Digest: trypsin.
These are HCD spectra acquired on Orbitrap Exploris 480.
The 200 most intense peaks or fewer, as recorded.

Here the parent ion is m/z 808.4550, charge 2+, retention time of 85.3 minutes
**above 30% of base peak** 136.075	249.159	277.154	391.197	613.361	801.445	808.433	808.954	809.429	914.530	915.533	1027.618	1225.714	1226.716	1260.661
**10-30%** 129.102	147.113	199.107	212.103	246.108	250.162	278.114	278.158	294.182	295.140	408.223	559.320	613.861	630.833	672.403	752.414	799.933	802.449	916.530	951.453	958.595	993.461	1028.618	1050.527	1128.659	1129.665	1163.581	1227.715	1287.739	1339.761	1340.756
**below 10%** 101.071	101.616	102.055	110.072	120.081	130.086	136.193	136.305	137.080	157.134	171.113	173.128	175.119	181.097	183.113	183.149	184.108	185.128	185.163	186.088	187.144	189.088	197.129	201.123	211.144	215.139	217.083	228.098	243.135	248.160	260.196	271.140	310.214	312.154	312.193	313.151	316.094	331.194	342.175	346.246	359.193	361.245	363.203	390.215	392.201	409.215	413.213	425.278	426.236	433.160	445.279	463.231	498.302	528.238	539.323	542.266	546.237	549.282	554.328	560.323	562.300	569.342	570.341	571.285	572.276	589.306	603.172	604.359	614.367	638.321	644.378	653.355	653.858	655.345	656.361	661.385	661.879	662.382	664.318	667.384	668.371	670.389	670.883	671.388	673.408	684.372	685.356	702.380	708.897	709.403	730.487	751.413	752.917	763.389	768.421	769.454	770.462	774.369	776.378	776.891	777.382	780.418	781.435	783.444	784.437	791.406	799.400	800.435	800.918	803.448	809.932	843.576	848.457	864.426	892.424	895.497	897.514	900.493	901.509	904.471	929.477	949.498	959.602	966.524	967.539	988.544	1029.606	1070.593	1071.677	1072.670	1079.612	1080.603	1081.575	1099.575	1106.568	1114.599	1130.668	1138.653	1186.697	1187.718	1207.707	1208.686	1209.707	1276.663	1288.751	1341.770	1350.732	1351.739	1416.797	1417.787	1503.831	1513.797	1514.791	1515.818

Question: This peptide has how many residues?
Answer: Number of residues: 14.

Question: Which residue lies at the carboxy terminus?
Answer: Lysine, written K.

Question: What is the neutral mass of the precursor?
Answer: Taking the proton mass 1.00728 off the m/z and then multiplying by 2 gives 1614.895 Da.

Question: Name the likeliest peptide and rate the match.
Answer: LYNPTIIEINNAIK (confidence 99%)

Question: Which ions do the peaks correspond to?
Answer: 102.06 imm E, 129.10 y1-H2O, 130.09 y1-NH3, 136.08 imm Y, 137.08 imm Y 13C, 147.11 y1, 157.13 int(AI-CO), 171.11 int(PT-CO), 181.10 int(PT-H2O), 184.11 int(NP-CO), 185.13 int(AI), 186.09 int(NA), 187.14 int(TI-CO), 197.13 int(TI-H2O), 199.11 int(PT), 212.10 int(NP), 215.14 int(TI), 243.14 int(IE), 249.16 a2, 250.16 a2 13C, 260.20 y2, 277.15 b2, 278.11 int(YN), 278.16 b2 13C, 294.18 int(PTI-H2O), 295.14 int(NPT-H2O), 312.19 int(PTI), 313.15 int(NPT), 342.18 int(INN), 363.20 a3, 391.20 b3, 392.20 b3 13C, 413.21 int(INNA), 425.28 int(PTII), 426.24 int(NPTI), 445.28 y4, 559.32 y5, 560.32 y5 13C, 571.29 b5-H2O, 572.28 b5-NH3, 604.36 y11-H2O^2+, 613.36 y11^2+, 613.86 y11^2+ 13C, 614.37 y11^2+ 13C2, 670.39 y12^2+, 672.40 y6, 673.41 y6 13C, 684.37 b6-H2O, 685.36 b6-NH3, 702.38 b6, 801.45 y7, 802.45 y7 13C, 803.45 y7 13C2, 914.53 y8, 915.53 y8 13C, 916.53 y8 13C2, 1027.62 y9, 1028.62 y9 13C, 1128.66 y10, 1129.67 y10 13C, 1130.67 y10 13C2, 1207.71 y11-H2O, 1208.69 y11-NH3, 1225.71 y11, 1226.72 y11 13C, 1227.72 y11 13C2, 1339.76 y12, 1340.76 y12 13C, 1341.77 y12 13C2